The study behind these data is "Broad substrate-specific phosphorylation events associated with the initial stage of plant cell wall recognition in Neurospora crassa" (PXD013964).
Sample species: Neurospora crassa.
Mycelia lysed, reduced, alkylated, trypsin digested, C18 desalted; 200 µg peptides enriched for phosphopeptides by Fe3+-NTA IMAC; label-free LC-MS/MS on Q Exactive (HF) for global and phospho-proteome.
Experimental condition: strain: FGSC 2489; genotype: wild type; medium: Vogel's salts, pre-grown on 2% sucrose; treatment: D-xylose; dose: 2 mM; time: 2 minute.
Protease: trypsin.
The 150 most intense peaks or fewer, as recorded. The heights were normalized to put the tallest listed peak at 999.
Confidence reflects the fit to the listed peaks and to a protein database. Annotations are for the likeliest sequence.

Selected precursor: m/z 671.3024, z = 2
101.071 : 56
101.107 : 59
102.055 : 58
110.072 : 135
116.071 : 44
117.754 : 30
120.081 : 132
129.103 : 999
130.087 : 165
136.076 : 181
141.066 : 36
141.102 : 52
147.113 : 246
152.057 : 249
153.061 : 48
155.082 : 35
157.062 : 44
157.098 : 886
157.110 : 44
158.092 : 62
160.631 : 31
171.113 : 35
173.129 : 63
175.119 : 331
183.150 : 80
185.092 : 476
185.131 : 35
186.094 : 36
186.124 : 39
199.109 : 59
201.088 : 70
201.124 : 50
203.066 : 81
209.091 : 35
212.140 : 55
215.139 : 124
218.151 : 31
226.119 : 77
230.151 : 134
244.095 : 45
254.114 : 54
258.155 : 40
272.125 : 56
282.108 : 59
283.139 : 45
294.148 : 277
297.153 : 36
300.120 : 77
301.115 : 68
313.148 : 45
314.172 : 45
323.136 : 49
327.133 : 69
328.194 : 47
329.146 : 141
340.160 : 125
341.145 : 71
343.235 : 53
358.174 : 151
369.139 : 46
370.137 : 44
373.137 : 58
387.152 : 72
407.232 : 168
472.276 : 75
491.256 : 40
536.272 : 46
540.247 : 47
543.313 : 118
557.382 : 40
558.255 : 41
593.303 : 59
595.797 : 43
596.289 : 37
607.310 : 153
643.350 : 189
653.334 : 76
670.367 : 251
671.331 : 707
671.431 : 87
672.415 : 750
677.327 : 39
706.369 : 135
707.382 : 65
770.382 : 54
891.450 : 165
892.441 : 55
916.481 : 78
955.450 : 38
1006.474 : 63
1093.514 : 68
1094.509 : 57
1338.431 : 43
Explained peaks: 147.113 (y1 +K); 294.148 (y2 +M(+15.99)); 407.232 (y3 +L); 536.272 (y4 +E); 607.310 (y5 +A); 770.382 (y6 +Y); 955.450 (y8 +GQ); 185.092 (b2 +SP); 272.125 (b3 +S); 387.152 (b4 +D); 129.103 (y1-H2O); 130.087 (y1-NH3); 230.151 (y2-CH4SO); 343.235 (y3-CH4SO); 472.276 (y4-CH4SO); 543.313 (y5-CH4SO); 1093.514 (y10-CH4SO); 254.114 (b3-H2O); 369.139 (b4-H2O); 157.098 (a2); 282.108 (internal PSD-H2O); 300.120 (internal PSD); 301.115 (internal DGQ); 314.172 (internal AEL); 101.071 (imm Q); 101.107 (imm K); 102.055 (imm E); 136.076 (imm Y); 186.094 (b2 iso1); 1094.509 (y10-CH4SO iso1)
Call: SPSDGQYAELM(+15.99)K (very strong, 99%)
Monoisotopic mass: 1340.5918 Da
Share of listed intensity explained: 45%
Cleavages seen: 9 of 11
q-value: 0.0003
Species: Neurospora crassa
Residues whose order the peaks leave open: S1-P2, G5-Q6